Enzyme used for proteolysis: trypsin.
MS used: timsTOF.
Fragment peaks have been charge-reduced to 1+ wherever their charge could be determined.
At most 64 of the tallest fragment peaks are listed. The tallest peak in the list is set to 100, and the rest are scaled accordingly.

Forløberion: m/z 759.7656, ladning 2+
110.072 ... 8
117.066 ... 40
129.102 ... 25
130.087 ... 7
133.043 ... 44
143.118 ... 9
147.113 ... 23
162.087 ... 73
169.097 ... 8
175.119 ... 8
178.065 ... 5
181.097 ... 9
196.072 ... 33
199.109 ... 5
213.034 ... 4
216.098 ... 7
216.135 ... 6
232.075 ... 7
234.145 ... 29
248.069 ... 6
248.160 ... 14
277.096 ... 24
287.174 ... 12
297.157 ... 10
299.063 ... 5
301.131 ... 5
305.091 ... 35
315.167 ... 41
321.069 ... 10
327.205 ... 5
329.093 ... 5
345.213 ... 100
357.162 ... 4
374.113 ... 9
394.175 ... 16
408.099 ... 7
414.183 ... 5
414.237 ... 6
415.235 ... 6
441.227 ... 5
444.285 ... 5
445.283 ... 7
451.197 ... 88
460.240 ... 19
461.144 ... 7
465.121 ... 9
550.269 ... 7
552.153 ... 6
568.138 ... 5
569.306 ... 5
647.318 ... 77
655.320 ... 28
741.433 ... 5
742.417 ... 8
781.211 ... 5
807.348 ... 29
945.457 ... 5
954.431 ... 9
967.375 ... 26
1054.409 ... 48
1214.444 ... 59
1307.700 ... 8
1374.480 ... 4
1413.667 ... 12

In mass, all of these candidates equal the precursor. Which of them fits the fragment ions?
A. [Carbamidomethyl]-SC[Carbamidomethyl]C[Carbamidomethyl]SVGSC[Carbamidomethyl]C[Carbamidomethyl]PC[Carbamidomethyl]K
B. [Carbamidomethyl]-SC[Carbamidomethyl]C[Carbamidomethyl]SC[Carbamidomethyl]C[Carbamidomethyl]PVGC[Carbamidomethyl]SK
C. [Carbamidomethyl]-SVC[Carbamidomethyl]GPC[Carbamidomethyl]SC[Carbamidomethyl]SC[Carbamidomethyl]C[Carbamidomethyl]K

Answer: B
Count the b and y ions that match: 8 for A, 14 for B and 2 for C.

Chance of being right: 85%
Peak annotations: 147.113 is y1, 234.145 is y2, 394.175 is y3, 451.197 is y4, 550.269 is y5, 647.318 is y6, 807.348 is y7, 967.375 is y8, 1054.409 is y9, 1214.444 is y10, 1374.480 is y11, 305.091 is b2, 465.121 is b3, 552.153 is b4, 129.102 is y1-H2O, 130.087 is y1-NH3, 216.135 is y2-H2O, 117.066 is a1, 277.096 is a2, 248.069 is internal-C[Carbamidomethyl]S, 321.069 is internal-C[Carbamidomethyl]C[Carbamidomethyl], 357.162 is internal-C[Carbamidomethyl]PV, 408.099 is internal-C[Carbamidomethyl]C[Carbamidomethyl]S, 414.183 is internal-C[Carbamidomethyl]PVG, 133.043 is imm(C(cam))